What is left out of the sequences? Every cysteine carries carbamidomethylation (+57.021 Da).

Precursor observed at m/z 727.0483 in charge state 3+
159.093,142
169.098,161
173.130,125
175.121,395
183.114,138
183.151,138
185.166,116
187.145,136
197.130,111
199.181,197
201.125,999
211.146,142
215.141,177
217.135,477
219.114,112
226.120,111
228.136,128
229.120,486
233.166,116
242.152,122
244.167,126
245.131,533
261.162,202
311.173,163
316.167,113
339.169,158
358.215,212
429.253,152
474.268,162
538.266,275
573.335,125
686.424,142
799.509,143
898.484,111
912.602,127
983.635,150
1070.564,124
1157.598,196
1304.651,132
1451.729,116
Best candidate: DLAPFLAFFSGDELHTVATK 0.90
PTMs: none; Chemical formula: C102H151N23O30; Bonds covered: 6 of 19; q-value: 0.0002; Observed mass: 2178.123 Da
Labelled peaks: a2 201.125; b2 229.120; internal APF 316.167; internal PFL 358.215; internal LAPF 429.253; y8 898.484; y10 1070.564; y11 1157.598; y12 1304.651; y13 1451.729

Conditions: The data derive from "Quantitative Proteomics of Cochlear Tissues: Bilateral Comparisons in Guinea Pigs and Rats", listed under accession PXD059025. The study covers Rattus norvegicus and Cavia porcellus. Experimental condition: run type: fraction series; material: cochlea (whole tissue); health: healthy; extract: SDS-PAGE in-gel trypsin digest; fraction: gel slice 2. The enzyme used for digestion was trypsin. Acquisition: HCD on Q Exactive.